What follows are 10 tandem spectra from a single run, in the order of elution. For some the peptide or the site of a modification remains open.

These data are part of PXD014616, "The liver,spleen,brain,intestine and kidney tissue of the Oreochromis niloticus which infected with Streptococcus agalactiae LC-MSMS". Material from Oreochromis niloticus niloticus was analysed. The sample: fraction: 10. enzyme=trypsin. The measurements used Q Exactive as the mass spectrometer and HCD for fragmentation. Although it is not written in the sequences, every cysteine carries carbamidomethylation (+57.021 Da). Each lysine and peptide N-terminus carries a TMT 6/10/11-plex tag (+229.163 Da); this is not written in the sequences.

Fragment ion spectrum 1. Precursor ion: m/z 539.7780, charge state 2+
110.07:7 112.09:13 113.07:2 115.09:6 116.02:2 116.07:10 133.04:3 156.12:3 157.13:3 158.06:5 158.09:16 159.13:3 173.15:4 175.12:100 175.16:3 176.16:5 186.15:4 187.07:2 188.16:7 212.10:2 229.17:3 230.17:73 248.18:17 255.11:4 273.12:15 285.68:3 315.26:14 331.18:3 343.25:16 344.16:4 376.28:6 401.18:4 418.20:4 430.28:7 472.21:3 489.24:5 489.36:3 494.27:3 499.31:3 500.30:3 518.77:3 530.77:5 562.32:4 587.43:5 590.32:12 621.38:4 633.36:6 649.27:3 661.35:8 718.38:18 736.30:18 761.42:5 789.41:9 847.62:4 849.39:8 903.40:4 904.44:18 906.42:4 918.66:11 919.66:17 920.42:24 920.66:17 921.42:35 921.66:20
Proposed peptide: LSCAGADR
Posterior probability: 99%
Mass error: -2.3 ppm | Cleavages seen: 7 of 7 | Taxon: Oreochromis niloticus
Fragment matches: y1 +R at 175.12, y4 +GAD at 418.20, y5 +A at 489.24, y6 +C at 649.27, y7 +S at 736.30, b1 +L at 343.25, b2 +S at 430.28, b3 +C at 590.32, b4 +A at 661.35, b5 +G at 718.38, b6 +A at 789.41, b7 +D at 904.44, y1-NH3 at 158.09, y2-NH3 at 273.12, y3-NH3 at 344.16, y4-NH3 at 401.18, y5-NH3 at 472.21, a1 at 315.26, a3 at 562.32, a4 at 633.36, a6 at 761.42, parent-H2O^2 at 530.77, int. AD at 187.07, immonium R-NH3 at 112.09, immonium C(cam) at 133.04, tag ion at 230.17

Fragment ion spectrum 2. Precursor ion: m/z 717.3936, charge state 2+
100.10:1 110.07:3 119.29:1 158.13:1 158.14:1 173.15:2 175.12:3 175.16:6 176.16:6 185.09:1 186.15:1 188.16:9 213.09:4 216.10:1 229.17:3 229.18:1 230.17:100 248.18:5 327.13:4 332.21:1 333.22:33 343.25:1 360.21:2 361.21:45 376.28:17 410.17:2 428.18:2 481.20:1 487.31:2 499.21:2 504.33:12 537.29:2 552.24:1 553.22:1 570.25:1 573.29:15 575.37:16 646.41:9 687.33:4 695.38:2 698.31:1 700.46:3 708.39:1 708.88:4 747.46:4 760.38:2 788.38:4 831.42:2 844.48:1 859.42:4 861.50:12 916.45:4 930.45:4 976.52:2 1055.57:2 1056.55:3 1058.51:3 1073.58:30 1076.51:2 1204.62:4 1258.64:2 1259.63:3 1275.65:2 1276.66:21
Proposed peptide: MPDNTAAQK
Posterior probability: 99%
Mass error: -1.6 ppm | Cleavages seen: 8 of 8
Fragment matches: y1 +K at 376.28, y2 +Q at 504.33, y3 +A at 575.37, y4 +A at 646.41, y5 +T at 747.46, y6 +N at 861.50, y7 +D at 976.52, y8 +P at 1073.58, y8^2 at 537.29, b1 +M at 361.21, b3 +PD at 573.29, b4 +N at 687.33, b5 +T at 788.38, b6 +A at 859.42, b7 +A at 930.45, b8 +Q at 1058.51, y2-NH3 at 487.31, y8-H2O at 1055.57, y8-NH3 at 1056.55, a1 at 333.22, a5 at 760.38, a6 at 831.42, parent-H2O^2 at 708.39, parent-NH3^2 at 708.88, int. PD-CO at 185.09, int. PD at 213.09, int. NT at 216.10, int. PDN at 327.13, int. PDNT at 428.18, int. PDNTA at 499.21, int. PDNTAA at 570.25, tag ion at 230.17

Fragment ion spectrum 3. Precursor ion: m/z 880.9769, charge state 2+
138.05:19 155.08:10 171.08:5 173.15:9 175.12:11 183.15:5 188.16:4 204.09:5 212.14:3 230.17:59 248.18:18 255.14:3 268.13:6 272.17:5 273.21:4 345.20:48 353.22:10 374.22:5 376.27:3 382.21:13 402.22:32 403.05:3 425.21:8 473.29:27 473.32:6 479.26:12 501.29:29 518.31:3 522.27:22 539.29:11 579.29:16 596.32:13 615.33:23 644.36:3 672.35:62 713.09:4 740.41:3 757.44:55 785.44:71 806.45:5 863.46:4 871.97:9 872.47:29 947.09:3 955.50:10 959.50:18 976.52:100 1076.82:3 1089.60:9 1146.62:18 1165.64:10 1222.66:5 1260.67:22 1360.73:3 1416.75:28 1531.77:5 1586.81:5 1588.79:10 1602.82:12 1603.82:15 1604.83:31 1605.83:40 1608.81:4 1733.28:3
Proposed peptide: DGVNGIP[+15.9949]GPIGPP[+15.9949]GPR
Posterior probability: 75%
Fragment matches: y1 +R at 175.12, y2 +P at 272.17, y5 +PP[+15.9949]G at 539.29, y6 +G at 596.32, y8 +PI at 806.45, y9 +G at 863.46, y10 +P[+15.9949] at 976.52, y11 +I at 1089.60, y12 +G at 1146.62, y13 +N at 1260.67, y15 +GV at 1416.75, b1 +D at 345.20, b2 +G at 402.22, b3 +V at 501.29, b4 +N at 615.33, b5 +G at 672.35, b6 +I at 785.44, b8 +P[+15.9949]G at 955.50, b10 +PI at 1165.64, b11 +G at 1222.66, y2-NH3 at 255.14, y4-NH3 at 425.21, y5-NH3 at 522.27, y6-NH3 at 579.29, y10-NH3 at 959.50, a2 at 374.22, a3 at 473.29, a5 at 644.36, a6 at 757.44, parent-H2O^2 at 871.97, parent-NH3^2 at 872.47, int. GP at 155.08, int. P[+15.9949]G at 171.08, int. P[+15.9949]GP at 268.13, tag ion at 230.17

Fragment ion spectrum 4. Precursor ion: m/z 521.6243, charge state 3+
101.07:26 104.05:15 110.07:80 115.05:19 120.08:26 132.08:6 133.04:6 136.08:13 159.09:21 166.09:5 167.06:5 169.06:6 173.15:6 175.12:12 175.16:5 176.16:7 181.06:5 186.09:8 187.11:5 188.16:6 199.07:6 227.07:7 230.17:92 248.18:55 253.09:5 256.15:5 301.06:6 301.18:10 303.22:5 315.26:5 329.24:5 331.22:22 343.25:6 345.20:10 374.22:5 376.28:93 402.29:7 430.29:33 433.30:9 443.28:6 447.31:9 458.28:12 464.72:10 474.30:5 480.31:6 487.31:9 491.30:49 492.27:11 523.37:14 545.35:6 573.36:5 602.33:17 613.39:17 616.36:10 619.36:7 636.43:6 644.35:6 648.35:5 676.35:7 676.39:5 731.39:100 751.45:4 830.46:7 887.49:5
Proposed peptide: TVWDVGGQDK
Posterior probability: 99%
Mass error: +0.3 ppm | Cleavages seen: 9 of 9
Fragment matches: y1 +K at 376.28, y2 +D at 491.30, y3 +Q at 619.36, y4 +G at 676.39, b1 +T at 331.22, b2 +V at 430.29, b3 +W at 616.36, b4 +D at 731.39, b5 +V at 830.46, b6 +G at 887.49, y3-NH3 at 602.33, y3-H2O^2 at 301.18, a1 at 303.22, a2 at 402.29, immonium Q at 101.07, immonium W at 159.09, tag ion at 230.17

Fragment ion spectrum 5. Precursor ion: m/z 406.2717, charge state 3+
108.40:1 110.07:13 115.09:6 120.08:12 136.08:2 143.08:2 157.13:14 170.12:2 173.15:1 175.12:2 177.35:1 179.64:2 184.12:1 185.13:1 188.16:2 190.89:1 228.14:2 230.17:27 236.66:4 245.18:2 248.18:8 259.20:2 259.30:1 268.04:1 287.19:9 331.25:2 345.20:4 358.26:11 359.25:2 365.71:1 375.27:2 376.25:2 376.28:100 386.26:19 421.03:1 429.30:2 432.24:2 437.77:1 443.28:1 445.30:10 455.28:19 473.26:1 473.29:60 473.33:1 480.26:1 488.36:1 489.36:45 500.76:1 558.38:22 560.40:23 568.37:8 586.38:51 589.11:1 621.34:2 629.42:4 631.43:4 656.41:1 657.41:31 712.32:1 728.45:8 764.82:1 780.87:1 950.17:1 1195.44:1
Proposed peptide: GVSLAALK
Posterior probability: 99%
Mass error: -2.0 ppm | Cleavages seen: 7 of 7 | Taxon: Oreochromis niloticus
Fragment matches: y1 +K at 376.28, y2 +L at 489.36, y2^2 at 245.18, y3 +A at 560.40, y4 +A at 631.43, b1 +G at 287.19, b2 +V at 386.26, b3 +S at 473.29, b4 +L at 586.38, b5 +A at 657.41, b6 +A at 728.45, y1-NH3 at 359.25, b3-H2O at 455.28, b4-H2O at 568.37, a1 at 259.20, a2 at 358.26, a3 at 445.30, a4 at 558.38, a5 at 629.42, int. AA-CO at 115.09, int. AA at 143.08, int. LA-CO at 157.13, int. LA at 185.13, tag ion at 230.17

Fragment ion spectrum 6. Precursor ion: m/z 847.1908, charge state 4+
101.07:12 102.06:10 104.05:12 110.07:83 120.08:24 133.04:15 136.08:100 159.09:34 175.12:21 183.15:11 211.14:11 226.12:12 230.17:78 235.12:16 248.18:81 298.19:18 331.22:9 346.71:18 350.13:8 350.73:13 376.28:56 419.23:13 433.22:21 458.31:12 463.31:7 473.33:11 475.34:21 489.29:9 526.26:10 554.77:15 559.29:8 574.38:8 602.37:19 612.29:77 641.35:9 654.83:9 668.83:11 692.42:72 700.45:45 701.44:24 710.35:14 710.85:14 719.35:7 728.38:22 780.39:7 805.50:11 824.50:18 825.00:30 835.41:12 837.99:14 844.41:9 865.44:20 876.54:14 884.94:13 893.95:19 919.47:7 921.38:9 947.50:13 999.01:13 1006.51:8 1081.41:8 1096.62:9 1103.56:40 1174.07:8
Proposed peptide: TTGIVMDSGDGVSHTVPIYEGYALPHAIVR as its M+1 isotope
Posterior probability: 99%
Cleavages seen: 15 of 29 | Taxon: Oreochromis niloticus
Fragment matches: y1 +R at 175.12, y4 +AIV at 458.31, y5^2 +H at 298.19, y6 +P at 692.42, y6^2 at 346.71, y7 +L at 805.50, y8 +A at 876.54, y10 +GY at 1096.62, b1 +T at 331.22, b3 +TG at 489.29, b4 +I at 602.37, b5 +V at 701.44, b7 +MD at 947.50, b15^2 at 844.41, b16^2 +V at 893.95, b18^2 +PI at 999.01, b15-H2O^2 at 835.41, b16-H2O^2 at 884.94, a4 at 574.38, int. YEG at 350.13, immonium E at 102.06, immonium M at 104.05, immonium H at 110.07, immonium Y at 136.08, tag ion at 230.17

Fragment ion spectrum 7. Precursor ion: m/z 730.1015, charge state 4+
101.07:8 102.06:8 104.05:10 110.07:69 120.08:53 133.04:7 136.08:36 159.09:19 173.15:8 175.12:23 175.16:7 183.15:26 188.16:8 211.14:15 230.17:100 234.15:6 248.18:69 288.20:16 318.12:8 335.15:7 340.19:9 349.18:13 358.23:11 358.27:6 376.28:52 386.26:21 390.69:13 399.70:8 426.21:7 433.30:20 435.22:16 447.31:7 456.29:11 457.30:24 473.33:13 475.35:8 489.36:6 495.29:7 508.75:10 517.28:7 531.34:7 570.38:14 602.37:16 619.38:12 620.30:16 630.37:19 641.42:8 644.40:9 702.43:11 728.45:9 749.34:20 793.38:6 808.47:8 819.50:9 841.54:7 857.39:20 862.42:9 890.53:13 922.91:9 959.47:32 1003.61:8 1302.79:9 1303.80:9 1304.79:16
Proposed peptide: QHSDTAFIASHCEMIPIEWVCR as its M+1 isotope
Posterior probability: 95%
Cleavages seen: 14 of 21 | Taxon: Oreochromis niloticus
Fragment matches: y1 +R at 175.12, y2 +C at 335.15, y4 +WV at 620.30, y5 +E at 749.34, y6 +I at 862.42, y7 +P at 959.47, b1 +Q at 358.23, b2 +H at 495.29, b4^2 +SD at 349.18, b5^2 +T at 399.70, b6^2 +A at 435.22, b7^2 +F at 508.75, b13^2 at 857.39, b14^2 +M at 922.91, y2-NH3 at 318.12, b5-H2O^2 at 390.69, b6-H2O^2 at 426.21, int. PIE at 340.19, immonium Q at 101.07, immonium E at 102.06, immonium M at 104.05, immonium H at 110.07, immonium F at 120.08, immonium C(cam) at 133.04, immonium W at 159.09, tag ion at 230.17

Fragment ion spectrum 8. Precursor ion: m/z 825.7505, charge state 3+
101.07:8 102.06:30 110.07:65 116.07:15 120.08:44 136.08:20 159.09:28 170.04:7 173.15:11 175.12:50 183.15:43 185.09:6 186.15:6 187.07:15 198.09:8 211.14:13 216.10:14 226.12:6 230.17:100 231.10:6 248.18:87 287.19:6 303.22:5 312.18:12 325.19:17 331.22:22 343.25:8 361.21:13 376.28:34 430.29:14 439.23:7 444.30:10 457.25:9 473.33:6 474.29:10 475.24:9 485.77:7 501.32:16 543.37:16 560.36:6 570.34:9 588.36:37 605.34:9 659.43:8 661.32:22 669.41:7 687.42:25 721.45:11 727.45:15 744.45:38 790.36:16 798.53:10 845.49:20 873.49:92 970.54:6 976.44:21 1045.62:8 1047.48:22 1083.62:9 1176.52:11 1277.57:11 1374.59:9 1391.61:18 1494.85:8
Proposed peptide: TLGSVGEPINTEAWEWYHR as its M+1 isotope
Posterior probability: 99%
Cleavages seen: 18 of 18 | Taxon: Oreochromis niloticus
Fragment matches: y1 +R at 175.12, y2 +H at 312.18, y3 +Y at 475.24, y4 +W at 661.32, y5 +E at 790.36, y6 +W at 976.44, y7 +A at 1047.48, y8 +E at 1176.52, y9 +T at 1277.57, y10 +N at 1391.61, b1 +T at 331.22, b2 +L at 444.30, b3 +G at 501.32, b4 +S at 588.36, b5 +V at 687.42, b6 +G at 744.45, b7 +E at 873.49, b8 +P at 970.54, b9 +I at 1083.62, y10-NH3 at 1374.59, b4-H2O at 570.34, b5-H2O at 669.41, a1 at 303.22, a3 at 473.33, a4 at 560.36, a5 at 659.43, a7 at 845.49, int. PI-CO at 183.15, int. GE at 187.07, int. NT-H2O at 198.09, int. PI at 211.14, int. NT at 216.10, int. TE at 231.10, int. PIN at 325.19, immonium E at 102.06, immonium H at 110.07, immonium Y at 136.08, immonium W at 159.09, tag ion at 230.17

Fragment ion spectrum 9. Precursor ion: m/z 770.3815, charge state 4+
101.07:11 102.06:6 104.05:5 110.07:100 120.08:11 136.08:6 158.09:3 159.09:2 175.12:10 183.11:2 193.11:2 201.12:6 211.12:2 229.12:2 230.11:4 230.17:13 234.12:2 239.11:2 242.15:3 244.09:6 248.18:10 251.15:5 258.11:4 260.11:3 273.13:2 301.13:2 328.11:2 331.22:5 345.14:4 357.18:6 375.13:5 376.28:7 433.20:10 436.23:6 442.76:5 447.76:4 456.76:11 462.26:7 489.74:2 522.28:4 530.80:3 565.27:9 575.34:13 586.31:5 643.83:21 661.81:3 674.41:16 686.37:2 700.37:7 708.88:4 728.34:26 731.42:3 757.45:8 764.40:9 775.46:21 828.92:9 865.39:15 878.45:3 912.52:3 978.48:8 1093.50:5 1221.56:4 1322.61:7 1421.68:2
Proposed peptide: TMLVTHMQDLQEVTQDLHYENFR as its M+1 isotope
Posterior probability: 99%
Cleavages seen: 21 of 22 | Taxon: Oreochromis niloticus
Fragment matches: y1 +R at 175.12, y3 +NF at 436.23, y4 +E at 565.27, y5 +Y at 728.34, y6 +H at 865.39, y6^2 at 433.20, y7 +L at 978.48, y7^2 at 489.74, y8 +D at 1093.50, y9 +Q at 1221.56, y10 +T at 1322.61, y10^2 at 661.81, y11 +V at 1421.68, b1 +T at 331.22, b2 +M at 462.26, b3 +L at 575.34, b4 +V at 674.41, b5 +T at 775.46, b6 +H at 912.52, b6^2 at 456.76, b7^2 +M at 522.28, b8^2 +Q at 586.31, b9^2 +D at 643.83, b10^2 +L at 700.37, b11^2 +Q at 764.40, b12^2 +E at 828.92, b13^2 +V at 878.45, y1-NH3 at 158.09, b5-H2O at 757.45, b6-H2O^2 at 447.76, int. VT-H2O at 183.11, int. VT at 201.12, int. TH-CO at 211.12, int. DL at 229.12, int. TQ at 230.11, int. TH at 239.11, int. LQ at 242.15, int. QD at 244.09, int. LH at 251.15, int. QE at 258.11, int. MQ at 260.11, int. HY-CO at 273.13, int. HY at 301.13, int. TQD at 345.14, int. QDL at 357.18, int. MQD at 375.13, immonium Q at 101.07, immonium E at 102.06, immonium M at 104.05, immonium H at 110.07, immonium F at 120.08, immonium Y at 136.08, tag ion at 230.17

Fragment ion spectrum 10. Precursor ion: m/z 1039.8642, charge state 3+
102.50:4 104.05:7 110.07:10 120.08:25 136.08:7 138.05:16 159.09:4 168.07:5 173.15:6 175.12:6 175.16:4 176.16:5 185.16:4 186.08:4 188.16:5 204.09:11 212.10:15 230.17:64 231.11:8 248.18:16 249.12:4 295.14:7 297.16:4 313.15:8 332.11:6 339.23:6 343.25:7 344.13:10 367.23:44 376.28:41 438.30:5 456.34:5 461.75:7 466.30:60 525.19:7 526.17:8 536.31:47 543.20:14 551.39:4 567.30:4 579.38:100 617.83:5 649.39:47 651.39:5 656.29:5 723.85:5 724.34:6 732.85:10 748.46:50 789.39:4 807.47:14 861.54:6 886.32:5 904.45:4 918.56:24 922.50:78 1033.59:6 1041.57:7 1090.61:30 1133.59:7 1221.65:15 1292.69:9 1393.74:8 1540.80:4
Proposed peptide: HVLPMDPNTN[+0.9840]DLFTAMGDGIVLCK
Posterior probability: 90%
Mass error: -1.4 ppm | Cleavages seen: 20 of 23 | Taxon: Oreochromis niloticus
Fragment matches: y1 +K at 376.28, y2 +C at 536.31, y3 +L at 649.39, y4 +V at 748.46, y5 +I at 861.54, y6 +G at 918.56, y7 +D at 1033.59, y8 +G at 1090.61, y9 +M at 1221.65, y10 +A at 1292.69, y11 +T at 1393.74, y12 +F at 1540.80, b1 +H at 367.23, b2 +V at 466.30, b3 +L at 579.38, b5 +PM at 807.47, b6 +D at 922.50, b6^2 at 461.75, b8 +PN at 1133.59, b8^2 at 567.30, b9^2 +T at 617.83, b11^2 +N[+0.9840]D at 732.85, b12^2 +L at 789.39, b11-H2O^2 at 723.85, b11-NH3^2 at 724.34, b14-H2O^2 at 904.45, a1 at 339.23, a2 at 438.30, a3 at 551.39, int. PN at 212.10, int. FT-H2O at 231.11, int. FT at 249.12, int. PNT-H2O at 295.14, int. PNT at 313.15, int. TN[+0.9840]D at 332.11, int. PMD at 344.13, int. PNTN[+0.9840]D at 543.20, int. PNTN[+0.9840]DL at 656.29, immonium M at 104.05, immonium H at 110.07, immonium F at 120.08, tag ion at 230.17